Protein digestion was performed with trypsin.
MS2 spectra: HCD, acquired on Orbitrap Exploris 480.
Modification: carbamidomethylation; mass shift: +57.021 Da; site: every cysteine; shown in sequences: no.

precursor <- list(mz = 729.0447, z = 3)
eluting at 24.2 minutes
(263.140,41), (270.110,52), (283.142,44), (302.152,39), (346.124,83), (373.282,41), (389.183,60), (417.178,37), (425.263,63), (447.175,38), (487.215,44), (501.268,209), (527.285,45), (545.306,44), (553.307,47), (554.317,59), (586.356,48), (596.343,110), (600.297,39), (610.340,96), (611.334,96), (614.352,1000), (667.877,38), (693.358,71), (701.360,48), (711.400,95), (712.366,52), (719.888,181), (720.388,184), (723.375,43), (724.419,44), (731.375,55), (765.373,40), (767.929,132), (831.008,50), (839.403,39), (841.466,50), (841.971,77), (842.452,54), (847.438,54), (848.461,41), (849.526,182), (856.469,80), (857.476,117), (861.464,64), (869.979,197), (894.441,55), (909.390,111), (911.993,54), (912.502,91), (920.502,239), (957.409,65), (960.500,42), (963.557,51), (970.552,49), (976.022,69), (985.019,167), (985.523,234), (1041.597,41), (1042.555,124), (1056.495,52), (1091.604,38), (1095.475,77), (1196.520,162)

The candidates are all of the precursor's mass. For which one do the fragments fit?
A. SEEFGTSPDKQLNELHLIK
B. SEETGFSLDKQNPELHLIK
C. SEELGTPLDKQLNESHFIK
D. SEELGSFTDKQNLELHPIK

SEETGFSLDKQNPELHLIK (B).

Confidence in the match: near certain, 99%
Matched peaks: {"920.502": "y16++", "985.523": "y17++ 13C", "869.979": "y15++", "849.526": "y7", "985.019": "y17++", "767.929": "y13++", "912.502": "y16-NH3++ 13C", "346.124": "b3", "841.971": "y14++ 13C", "976.022": "y17-H2O++", "861.464": "y15-NH3++", "425.263": "y7++", "911.993": "y16-NH3++", "963.557": "y8", "841.466": "y14++", "724.419": "y12++", "723.375": "precursor-NH3+++", "373.282": "y3", "447.175": "b4", "1091.604": "y9", "667.877": "y11++"}